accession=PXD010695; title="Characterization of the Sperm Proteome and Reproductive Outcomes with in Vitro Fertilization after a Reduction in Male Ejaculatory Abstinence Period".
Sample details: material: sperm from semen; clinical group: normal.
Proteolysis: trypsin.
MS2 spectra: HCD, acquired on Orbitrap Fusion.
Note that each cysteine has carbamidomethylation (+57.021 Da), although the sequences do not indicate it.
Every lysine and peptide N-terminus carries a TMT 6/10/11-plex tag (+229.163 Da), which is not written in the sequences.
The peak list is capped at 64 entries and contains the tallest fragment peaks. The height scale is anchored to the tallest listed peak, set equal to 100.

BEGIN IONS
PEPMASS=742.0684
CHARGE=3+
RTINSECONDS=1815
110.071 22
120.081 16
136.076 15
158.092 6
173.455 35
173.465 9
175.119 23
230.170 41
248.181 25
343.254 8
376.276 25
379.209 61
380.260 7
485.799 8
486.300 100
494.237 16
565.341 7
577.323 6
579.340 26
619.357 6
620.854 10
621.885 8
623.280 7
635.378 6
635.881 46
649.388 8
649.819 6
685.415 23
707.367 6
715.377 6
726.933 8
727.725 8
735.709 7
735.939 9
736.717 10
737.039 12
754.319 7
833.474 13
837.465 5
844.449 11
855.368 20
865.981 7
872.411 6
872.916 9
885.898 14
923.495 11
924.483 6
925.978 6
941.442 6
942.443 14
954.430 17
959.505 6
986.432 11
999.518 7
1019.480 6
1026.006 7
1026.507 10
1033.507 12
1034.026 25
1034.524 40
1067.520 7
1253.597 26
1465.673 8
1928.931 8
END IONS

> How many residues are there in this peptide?
15 residues in total.

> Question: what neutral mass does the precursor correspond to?
A neutral mass of 2223.183 Da follows from (m/z − 1.00728) × 3.

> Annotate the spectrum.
[(120.081, "immonium F"), (158.092, "y1-NH3+"), (175.119, "y1+"), (230.170, "intact tag"), (379.209, "y3+"), (380.260, "b3++"), (486.300, "b5++"), (494.237, "y4+"), (579.340, "b6++"), (623.280, "y5+"), (635.881, "b7++"), (685.415, "b8++"), (726.933, "b9-H2O++"), (735.939, "b9++"), (754.319, "y6+"), (855.368, "y7+"), (865.981, "b11++"), (923.495, "b12++"), (954.430, "y8+"), (1067.520, "y9+"), (1253.597, "y10+"), (1465.673, "y12+")]

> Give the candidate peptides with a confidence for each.
AKTPDWLVTMEN(deam)GFR - secure

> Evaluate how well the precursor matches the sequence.
From the calculated m/z, 742.0661, an error of +3.1 ppm follows.

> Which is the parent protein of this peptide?
Protein FAM170A (FAM170A, A1A519), residues 215 to 229.

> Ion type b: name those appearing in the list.
b3, b5, b6, b7, b8, b9, b11 and b12.